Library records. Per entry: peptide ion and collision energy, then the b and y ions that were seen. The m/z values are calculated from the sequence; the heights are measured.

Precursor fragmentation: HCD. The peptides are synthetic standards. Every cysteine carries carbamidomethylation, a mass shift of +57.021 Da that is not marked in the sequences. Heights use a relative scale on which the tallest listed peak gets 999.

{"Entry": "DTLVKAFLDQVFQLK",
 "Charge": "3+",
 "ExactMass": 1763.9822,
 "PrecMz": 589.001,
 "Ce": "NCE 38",
 "peakList": {"147.113": [360, "y1"], "217.082": [490, "b2"], "260.197": [649, "y2"], "268.166": [30, "y4²⁺"], "330.166": [370, "b3"], "388.255": [250, "y3"], "429.234": [190, "b4"], "535.324": [999, "y4"], "628.366": [310, "b6"], "634.392": [410, "y5"], "668.885": [60, "y11²⁺"], "762.451": [120, "y6"], "775.435": [170, "b7"], "877.478": [190, "y7"], "888.519": [40, "b8"], "990.562": [60, "y8"], "1003.546": [40, "b9"], "1137.630": [70, "y9"], "1208.667": [80, "y10"]}}

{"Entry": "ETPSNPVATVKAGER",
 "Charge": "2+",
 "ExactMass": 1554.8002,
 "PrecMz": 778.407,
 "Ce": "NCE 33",
 "peakList": {"175.119": [90, "y1"], "231.098": [60, "b2"], "361.183": [60, "y3"], "415.182": [20, "b4"], "416.238": [20, "y8²⁺"], "432.220": [100, "y4"], "465.772": [20, "y9²⁺"], "514.298": [270, "y10²⁺"], "529.225": [20, "b5"], "560.315": [140, "y5"], "562.801": [60, "b11²⁺"], "571.320": [130, "y11²⁺"], "614.836": [70, "y12²⁺"], "659.383": [80, "y6"], "663.362": [689, "y13²⁺"], "713.886": [50, "y14²⁺"], "760.431": [250, "y7"], "831.468": [400, "y8"], "930.537": [140, "y9"], "1027.589": [999, "y10"], "1141.632": [140, "y11"], "1228.664": [90, "y12"], "1325.717": [110, "y13"]}}

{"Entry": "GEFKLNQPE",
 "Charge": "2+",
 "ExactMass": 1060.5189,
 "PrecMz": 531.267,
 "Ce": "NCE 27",
 "peakList": {"148.060": [30, "y1"], "187.071": [130, "b2"], "245.113": [999, "y2"], "334.140": [20, "b3"], "409.214": [30, "b7²⁺"], "462.235": [20, "b4"], "575.319": [70, "b5"], "689.362": [80, "b6"], "728.394": [50, "y6"], "817.420": [360, "b7"], "875.462": [120, "y7"]}}